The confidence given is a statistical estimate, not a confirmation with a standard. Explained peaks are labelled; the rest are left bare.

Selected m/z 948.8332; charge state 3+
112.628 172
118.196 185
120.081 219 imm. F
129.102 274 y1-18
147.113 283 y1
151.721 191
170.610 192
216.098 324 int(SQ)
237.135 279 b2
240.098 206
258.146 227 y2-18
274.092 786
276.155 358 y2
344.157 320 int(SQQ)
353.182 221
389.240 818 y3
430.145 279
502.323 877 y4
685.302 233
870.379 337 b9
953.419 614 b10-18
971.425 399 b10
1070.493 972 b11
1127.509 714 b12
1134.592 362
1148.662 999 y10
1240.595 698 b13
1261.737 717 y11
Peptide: HVGTEGSMATVGLSQQLFDSALLLLQ(deam)K
Estimated confidence: probable, 90%
Next best: none found
Modifications: deamidation on Q26; Chemical formula: C125H206N32O41S; Theoretical neutral mass: 2843.4739 Da; Mass error: +1.4 ppm; Intensity explained: 77%; Bond coverage: 12 of 26; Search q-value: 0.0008; Protein: BPI fold-containing family B member 2 (BPIFB2, Q8N4F0); Residues: 247-273; Precursor neutral mass: 2843.478 Da

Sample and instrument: The sample was sourced from Homo sapiens. Recorded for this sample: material: sputum. Protease for the digest: trypsin. MS instrument: Q Exactive HF.